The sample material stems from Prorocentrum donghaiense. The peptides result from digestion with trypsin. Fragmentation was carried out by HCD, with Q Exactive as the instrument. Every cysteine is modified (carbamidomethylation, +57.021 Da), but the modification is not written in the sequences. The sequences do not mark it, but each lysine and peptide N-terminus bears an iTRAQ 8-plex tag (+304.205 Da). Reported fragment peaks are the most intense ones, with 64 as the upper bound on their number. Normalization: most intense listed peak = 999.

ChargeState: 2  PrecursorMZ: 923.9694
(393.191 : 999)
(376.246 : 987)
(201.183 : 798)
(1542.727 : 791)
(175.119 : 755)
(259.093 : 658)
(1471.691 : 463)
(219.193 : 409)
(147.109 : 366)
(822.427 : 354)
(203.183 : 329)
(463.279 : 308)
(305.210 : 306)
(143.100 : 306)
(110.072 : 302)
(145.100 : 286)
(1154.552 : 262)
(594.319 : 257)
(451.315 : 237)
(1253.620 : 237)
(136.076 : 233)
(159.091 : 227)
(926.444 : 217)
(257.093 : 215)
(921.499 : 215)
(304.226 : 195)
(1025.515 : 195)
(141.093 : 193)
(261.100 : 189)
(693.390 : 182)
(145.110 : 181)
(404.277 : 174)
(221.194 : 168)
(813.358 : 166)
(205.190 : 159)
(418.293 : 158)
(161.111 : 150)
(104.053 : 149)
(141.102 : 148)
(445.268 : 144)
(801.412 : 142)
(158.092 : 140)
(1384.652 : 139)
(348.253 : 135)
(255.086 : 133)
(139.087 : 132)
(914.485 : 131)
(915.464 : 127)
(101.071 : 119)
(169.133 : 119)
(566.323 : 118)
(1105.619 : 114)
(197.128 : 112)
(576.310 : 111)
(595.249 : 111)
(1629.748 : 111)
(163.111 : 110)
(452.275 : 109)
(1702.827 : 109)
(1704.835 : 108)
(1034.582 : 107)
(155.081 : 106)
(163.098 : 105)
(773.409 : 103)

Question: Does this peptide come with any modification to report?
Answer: Modifications to report: none.

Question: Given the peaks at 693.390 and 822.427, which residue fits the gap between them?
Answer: A residue mass of 129.043, that of glutamate (E), matches the observed gap of 129.037.

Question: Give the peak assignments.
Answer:
175.119,y1+ +R
393.191,y3+ +SM
595.249,y5+ +SD
813.358,y7+ +AF
926.444,y8+ +L
1025.515,y9+ +V
1154.552,y10+ +E
1253.620,y11+ +V
1384.652,y12+ +M
1471.691,y13+ +S
376.246,b1+ +A
463.279,b2+ +S
594.319,b3+ +M
693.390,b4+ +V
822.427,b5+ +E
921.499,b6+ +V
1034.582,b7+ +L
1105.619,b8+ +A
158.092,y1-NH3+
445.268,b2-H2O+
576.310,b3-H2O+
348.253,a1+
566.323,a3+
915.464,parent-NH3++
104.053,imm M
305.210,tag ion

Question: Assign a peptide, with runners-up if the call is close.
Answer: ASMVEVLAFSDSMR [confident]

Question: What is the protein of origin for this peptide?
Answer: EF-hand domain-containing protein (PCOR1329_LOCUS67111, A0ABN9WGG6, Prorocentrum cordatum), residues 60 to 73.